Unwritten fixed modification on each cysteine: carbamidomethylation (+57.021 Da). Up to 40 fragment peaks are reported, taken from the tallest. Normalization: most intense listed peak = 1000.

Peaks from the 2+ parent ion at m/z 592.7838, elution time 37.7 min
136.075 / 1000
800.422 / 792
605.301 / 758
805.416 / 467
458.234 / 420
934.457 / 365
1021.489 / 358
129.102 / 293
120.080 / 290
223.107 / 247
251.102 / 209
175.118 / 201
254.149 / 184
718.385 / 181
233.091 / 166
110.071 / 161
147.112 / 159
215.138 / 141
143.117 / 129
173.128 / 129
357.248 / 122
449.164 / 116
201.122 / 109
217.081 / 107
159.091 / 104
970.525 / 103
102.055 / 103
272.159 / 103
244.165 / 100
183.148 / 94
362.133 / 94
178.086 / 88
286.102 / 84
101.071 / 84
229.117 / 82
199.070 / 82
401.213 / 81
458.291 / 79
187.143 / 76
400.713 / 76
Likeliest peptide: YSESIFGPER (99%)
Monoisotopic mass: 1183.5510 Da | Precursor mass error: +1.8 ppm | Intensity explained: 64% | Bond coverage: 8 of 9 | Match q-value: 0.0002 | From protein: Protein LONG AFTER FAR-RED 3-like (LOC116297822, A0A6P8I2F3) | Protein positions: 433-442 | Observed mass: 1183.553 Da | Order not shown by the fragments: P8-E9
Peak labels:
102.055	imm E
120.080	imm F
136.075	imm Y
173.128	int. SI-CO
175.118	y(1)
199.070	int. SE-H2O
201.122	int. SI
217.081	int. SE
223.107	a(2)
233.091	b(2)-H2O
251.102	b(2)
362.133	b(3)-H2O
401.213	y(3)
449.164	b(4)-H2O
458.234	y(4)
605.301	y(5)
718.385	y(6)
805.416	y(7)
934.457	y(8)
1021.489	y(9)

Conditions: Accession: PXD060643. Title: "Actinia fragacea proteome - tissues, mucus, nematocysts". Material from Actinia fragacea was analysed. Recorded for this sample: extract: SDT buffer protein extract, trypsin digest. The enzyme used for digestion was trypsin. Analysis was carried out on Q Exactive HF.